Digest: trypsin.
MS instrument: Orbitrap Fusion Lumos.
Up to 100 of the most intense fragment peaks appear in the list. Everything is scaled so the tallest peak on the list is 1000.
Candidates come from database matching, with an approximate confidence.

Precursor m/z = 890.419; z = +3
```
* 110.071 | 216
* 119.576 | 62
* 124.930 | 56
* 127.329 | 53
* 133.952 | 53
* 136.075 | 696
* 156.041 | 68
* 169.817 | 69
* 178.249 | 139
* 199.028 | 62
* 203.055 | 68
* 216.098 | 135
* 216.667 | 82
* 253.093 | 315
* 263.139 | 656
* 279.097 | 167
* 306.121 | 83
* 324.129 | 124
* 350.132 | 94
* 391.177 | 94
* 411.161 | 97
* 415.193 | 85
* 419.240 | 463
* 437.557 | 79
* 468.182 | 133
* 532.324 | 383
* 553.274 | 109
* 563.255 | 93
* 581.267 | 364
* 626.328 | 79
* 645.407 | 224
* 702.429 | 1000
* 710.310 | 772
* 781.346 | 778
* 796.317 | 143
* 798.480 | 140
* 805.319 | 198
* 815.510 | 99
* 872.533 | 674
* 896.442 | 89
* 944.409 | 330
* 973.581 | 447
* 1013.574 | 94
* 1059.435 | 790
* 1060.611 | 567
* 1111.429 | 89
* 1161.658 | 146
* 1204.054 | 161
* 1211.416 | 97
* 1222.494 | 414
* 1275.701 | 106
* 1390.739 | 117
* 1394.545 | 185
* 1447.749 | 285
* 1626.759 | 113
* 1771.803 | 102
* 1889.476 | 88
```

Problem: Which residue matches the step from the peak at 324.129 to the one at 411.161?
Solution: Here the gap is 87.032, a match for serine (S) with its residue mass of 87.032.

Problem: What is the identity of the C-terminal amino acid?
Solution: Residue: phenylalanine (F).

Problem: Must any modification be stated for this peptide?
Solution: No, nothing to report.

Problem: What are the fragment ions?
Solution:
702.429 → y6
1059.435 → b10
781.346 → b8
710.310 → b7
136.075 → imm. Y
872.533 → y8
263.139 → y2
1060.611 → y10
419.240 → y3
973.581 → y9
1222.494 → b11
532.324 → y4
581.267 → b6
944.409 → b9
253.093 → b2
1447.749 → y14
645.407 → y5
110.071 → imm. H
805.319 → b15^2
1394.545 → b13
279.097 → int YD
1204.054 → b23^2
1161.658 → y11
796.317 → b15-H2O^2
798.480 → y7-NH3
216.098 → int NT
468.182 → b5
324.129 → b3
1390.739 → y13
553.274 → a6
1275.701 → y12
815.510 → y7
411.161 → b4
391.177 → b8^2
350.132 → int AYD
563.255 → b6-H2O
306.121 → b3-H2O

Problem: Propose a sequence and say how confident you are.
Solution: HDASGLEAYDYGDNTSTGLGLLRPF
Confidence: confident, 99%

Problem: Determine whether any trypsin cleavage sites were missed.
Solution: No missed cleavages.

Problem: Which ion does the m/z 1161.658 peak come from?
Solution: m/z 1161.658 is assigned as y11, that is, the last 11 residues (TSTGLGLLRPF), charge 1+.

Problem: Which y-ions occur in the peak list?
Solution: y2, y3, y4, y5, y6, y7, y8, y9, y10, y11, y12, y13 and y14.

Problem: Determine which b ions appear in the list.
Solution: b2, b3, b4, b5, b6, b7, b8, b9, b10, b11, b13, b15 and b23.